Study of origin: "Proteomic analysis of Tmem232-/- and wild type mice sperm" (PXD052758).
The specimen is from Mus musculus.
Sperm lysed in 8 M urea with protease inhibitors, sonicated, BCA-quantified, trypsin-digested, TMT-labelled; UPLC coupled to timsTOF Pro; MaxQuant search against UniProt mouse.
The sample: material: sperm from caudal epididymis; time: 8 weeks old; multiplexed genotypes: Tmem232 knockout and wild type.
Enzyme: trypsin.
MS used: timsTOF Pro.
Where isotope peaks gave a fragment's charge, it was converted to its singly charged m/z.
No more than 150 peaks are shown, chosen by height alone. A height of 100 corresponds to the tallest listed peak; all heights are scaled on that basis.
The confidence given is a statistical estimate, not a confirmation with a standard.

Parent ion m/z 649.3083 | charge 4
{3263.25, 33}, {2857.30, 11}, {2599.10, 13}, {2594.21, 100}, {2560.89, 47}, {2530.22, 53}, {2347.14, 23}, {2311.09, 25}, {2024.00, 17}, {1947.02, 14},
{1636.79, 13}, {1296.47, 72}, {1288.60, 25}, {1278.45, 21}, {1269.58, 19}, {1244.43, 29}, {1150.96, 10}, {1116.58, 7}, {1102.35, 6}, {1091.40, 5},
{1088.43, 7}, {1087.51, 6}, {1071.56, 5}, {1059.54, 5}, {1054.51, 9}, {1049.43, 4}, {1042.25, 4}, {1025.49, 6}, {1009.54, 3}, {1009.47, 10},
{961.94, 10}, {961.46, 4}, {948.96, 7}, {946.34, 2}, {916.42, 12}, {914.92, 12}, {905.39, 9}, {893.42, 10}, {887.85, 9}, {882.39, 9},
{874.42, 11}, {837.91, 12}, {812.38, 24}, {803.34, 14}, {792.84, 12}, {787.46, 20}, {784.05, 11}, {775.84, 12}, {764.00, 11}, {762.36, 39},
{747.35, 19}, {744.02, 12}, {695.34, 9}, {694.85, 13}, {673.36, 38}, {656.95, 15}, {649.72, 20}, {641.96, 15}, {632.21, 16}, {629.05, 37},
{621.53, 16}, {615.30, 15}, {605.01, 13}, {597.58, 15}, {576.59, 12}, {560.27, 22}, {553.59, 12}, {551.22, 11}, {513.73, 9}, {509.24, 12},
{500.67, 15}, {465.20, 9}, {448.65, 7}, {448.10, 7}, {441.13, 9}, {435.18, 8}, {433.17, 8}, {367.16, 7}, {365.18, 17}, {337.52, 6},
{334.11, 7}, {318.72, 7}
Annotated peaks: 560.27 (y4), 673.36 (y5 +I), 337.52 (y8^3 +HSI), 762.36 (y12^2), 1636.79 (y13 +L), 433.17 (b4), 792.84 (b13^2), 1054.51 (b9-NH3), 1009.47 (b17-NH3^2), 2594.21 (precursor)
Leading candidate: M(ox)VADHLQFLHSEC(cam)HSIIQQER - 0.90
Mods: oxidation on M1 and carbamidomethylation on C13 | Elemental formula: C110H172N34O35S2 | Monoisotopic mass: 2593.2166 Da | Precursor mass error: -4.8 ppm | Organism: Mus musculus | Measured neutral mass: 2593.204 Da